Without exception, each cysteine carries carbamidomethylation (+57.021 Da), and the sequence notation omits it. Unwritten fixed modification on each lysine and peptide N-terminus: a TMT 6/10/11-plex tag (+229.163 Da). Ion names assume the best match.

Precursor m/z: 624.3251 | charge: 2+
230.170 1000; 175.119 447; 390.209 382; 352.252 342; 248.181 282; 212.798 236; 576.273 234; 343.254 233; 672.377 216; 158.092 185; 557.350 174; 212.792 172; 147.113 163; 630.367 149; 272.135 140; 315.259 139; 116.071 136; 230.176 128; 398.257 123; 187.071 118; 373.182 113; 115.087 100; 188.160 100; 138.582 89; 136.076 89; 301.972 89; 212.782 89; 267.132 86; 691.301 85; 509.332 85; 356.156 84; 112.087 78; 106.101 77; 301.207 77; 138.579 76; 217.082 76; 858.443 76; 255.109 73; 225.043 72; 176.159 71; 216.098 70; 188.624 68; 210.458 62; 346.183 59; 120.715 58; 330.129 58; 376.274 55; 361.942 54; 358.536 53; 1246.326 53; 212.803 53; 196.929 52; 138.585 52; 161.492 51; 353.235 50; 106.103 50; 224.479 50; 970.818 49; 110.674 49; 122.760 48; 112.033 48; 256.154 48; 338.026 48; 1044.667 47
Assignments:
175.119 → y1 +R
390.209 → y3 +TN
576.273 → y5 +AD
691.301 → y6 +D
343.254 → b1 +L
557.350 → b3 +VD
672.377 → b4 +D
858.443 → b6 +AD
158.092 → y1-NH3
272.135 → y2-NH3
373.182 → y3-NH3
315.259 → a1
330.129 → internal VDD
112.087 → Imm-R-NH3
230.170 → cleaved tag
Suggested sequence: LVDDADTNR
Estimated probability: 99%
Modifications: only the fixed ones | Matched intensity: 45% | Species: Drosophila melanogaster | Observed mass: 1246.636 Da

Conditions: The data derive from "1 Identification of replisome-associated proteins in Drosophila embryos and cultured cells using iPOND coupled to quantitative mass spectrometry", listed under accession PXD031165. The sample was obtained from Drosophila melanogaster. The sample: material: whole embryos; time: 3-5 h after egg laying (post-MZT); extract: iPOND streptavidin pull-down of EdU-labelled nascent chromatin; multiplexed conditions: EdU pulse and thymidine chase replicates. Protease for the digest: trypsin. Fragmentation used: HCD.